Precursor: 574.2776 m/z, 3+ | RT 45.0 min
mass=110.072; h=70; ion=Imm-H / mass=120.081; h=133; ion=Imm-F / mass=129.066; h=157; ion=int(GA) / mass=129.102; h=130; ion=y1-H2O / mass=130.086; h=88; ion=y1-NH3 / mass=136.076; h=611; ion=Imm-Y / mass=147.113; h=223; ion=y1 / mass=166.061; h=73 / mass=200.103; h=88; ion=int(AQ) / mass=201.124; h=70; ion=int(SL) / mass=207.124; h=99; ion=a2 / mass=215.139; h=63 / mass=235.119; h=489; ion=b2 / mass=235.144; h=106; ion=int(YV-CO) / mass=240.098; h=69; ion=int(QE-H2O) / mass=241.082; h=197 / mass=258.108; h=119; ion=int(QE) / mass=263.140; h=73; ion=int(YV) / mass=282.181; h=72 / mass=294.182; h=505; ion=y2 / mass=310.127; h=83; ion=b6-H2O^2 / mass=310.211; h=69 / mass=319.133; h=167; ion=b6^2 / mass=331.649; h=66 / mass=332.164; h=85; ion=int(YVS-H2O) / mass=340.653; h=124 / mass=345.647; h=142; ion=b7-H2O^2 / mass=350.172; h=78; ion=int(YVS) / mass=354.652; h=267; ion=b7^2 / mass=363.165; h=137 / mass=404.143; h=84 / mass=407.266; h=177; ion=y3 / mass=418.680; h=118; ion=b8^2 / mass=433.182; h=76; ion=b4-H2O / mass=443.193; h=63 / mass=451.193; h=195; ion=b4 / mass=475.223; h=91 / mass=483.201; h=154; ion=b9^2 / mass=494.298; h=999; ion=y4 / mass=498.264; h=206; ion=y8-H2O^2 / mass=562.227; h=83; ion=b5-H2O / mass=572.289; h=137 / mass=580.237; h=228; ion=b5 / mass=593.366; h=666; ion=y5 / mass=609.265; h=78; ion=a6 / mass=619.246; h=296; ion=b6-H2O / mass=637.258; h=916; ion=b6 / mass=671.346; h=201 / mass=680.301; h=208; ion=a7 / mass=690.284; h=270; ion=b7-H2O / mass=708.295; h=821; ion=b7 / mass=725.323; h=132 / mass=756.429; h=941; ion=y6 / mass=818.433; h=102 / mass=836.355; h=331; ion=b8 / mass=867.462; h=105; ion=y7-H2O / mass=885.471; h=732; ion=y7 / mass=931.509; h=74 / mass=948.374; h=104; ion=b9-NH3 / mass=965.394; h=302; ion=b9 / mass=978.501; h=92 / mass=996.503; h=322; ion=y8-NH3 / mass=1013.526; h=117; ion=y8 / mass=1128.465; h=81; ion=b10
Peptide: PHSEEGAQEYVSLFK
Confidence: 98%
Lower-ranked matches: none
Molecular formula: C77H113N19O26; Theoretical neutral mass: 1719.8104 Da; Share of listed intensity explained: 87%; Measured neutral mass: 1719.811 Da

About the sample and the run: Sample species: Homo sapiens. Peptide fragmentation: HCD.